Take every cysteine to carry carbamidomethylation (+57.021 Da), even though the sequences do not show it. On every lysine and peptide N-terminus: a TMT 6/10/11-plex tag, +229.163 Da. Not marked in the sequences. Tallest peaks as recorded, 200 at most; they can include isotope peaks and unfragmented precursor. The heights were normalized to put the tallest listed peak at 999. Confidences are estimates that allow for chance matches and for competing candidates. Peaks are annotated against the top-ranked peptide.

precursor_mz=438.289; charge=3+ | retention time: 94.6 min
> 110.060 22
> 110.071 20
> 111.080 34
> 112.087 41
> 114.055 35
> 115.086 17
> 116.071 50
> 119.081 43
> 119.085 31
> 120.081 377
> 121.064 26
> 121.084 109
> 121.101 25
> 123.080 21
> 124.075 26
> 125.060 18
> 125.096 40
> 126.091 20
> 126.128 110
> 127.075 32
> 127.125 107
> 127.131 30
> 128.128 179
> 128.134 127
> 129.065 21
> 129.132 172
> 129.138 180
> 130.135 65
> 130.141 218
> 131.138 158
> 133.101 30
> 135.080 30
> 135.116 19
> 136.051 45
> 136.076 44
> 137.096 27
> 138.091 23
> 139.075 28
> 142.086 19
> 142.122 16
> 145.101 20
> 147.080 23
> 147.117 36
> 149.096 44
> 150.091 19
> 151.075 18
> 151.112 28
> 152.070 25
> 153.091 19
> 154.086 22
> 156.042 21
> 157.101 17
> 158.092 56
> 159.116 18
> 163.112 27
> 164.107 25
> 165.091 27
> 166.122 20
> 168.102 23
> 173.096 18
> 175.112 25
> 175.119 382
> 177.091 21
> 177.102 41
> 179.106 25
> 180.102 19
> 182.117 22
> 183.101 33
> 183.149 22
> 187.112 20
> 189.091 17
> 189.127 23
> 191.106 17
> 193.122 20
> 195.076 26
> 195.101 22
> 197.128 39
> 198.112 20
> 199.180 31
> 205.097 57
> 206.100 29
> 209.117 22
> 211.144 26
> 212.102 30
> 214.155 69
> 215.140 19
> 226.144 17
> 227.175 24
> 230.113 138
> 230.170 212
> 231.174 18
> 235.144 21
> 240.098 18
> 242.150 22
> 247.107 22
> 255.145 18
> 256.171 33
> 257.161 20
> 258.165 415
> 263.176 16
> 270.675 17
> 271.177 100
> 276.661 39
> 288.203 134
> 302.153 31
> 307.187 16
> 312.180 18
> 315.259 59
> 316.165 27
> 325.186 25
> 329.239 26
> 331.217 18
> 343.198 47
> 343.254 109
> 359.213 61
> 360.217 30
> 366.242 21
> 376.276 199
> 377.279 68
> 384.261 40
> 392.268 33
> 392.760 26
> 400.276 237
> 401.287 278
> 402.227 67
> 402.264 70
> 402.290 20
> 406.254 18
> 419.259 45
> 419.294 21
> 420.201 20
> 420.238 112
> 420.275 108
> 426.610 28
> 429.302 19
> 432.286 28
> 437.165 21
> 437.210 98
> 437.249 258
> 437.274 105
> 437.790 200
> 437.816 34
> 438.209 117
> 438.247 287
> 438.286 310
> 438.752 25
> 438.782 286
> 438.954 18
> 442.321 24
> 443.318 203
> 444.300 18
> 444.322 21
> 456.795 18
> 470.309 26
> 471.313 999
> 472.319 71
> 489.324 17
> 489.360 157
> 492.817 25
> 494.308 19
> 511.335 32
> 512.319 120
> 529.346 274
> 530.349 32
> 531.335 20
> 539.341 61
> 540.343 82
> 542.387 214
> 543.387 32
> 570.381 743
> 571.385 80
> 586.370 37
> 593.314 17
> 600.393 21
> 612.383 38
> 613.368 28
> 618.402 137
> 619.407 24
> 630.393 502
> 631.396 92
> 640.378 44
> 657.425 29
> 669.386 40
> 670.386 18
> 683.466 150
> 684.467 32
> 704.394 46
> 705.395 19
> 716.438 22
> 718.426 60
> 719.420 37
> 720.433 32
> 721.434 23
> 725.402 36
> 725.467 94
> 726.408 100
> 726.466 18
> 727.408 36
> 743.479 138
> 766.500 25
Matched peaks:
y1 175.119
y2 288.203
y3 401.287
y4 529.346
y5 630.393
y6 743.479
b1 343.254
b2 400.276
b3 471.313
b4 570.381
b5 683.466
y1-NH3 158.092
y2-NH3 271.177
y3-NH3 384.261
y4-H2O 511.335
y4-NH3 512.319
y5-H2O 612.383
y5-NH3 613.368
y5-NH3(2+) 307.187
y6-H2O 725.467
b6-H2O 766.500
a1 315.259
a3 443.318
a4 542.387
parent-H2O(3+) 432.286
parent(3+) 438.286
int GA 129.065
int LT-H2O 197.128
int IL-CO 199.180
int TQ-H2O 212.102
int QI-CO 214.155
int LT 215.140
int IL 227.175
int TQ 230.113
int QI 242.150
int LTQ-H2O 325.186
int LTQ 343.198
R-NH3 immonium 112.087
whole tag 230.170
reporter 126.128
reporter 127.125
reporter 127.131
reporter 128.128
reporter 128.134
reporter 129.132
reporter 129.138
reporter 130.135
reporter 130.141
reporter 131.138
whole tag iso1 231.174
y3 iso1 402.290
a3 iso1 444.322
b3 iso1 472.319
y4 iso1 530.349
a4 iso1 543.387
b4 iso1 571.385
y5 iso1 631.396
b5 iso1 684.467
y6-H2O iso1 726.466
Sequence: IGAVLTQILR
Posterior probability: 99%
Mods: only the fixed ones | Chemical formula: C57[13C]4H110N15[15N]O15 | Calculated mass: 1311.8441 Da | Share of listed intensity explained: 54% | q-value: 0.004 | Measured neutral mass: 1311.845 Da | Stretches of unproven order: none

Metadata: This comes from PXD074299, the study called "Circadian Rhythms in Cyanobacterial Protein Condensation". The sample originates from Synechococcus elongatus PCC 7942 = FACHB-805. The study asks how the circadian clock controls glycogen metabolism in the cyanobacterium Synechococcus elongatus PCC 7942, focusing on rhythmic condensation of glycogen synthase GlgA. Cells collected at dawn and dusk were separated into insoluble pellet and soluble supernatant fractions, and their proteomes were compared by TMT-labelled quantitative proteomics. Sample conditions: strain: PCC 7942; time: dusk; extract: insoluble pellet fraction. Protease used: trypsin. MS/MS on Orbitrap Fusion Lumos, fragmentation by HCD.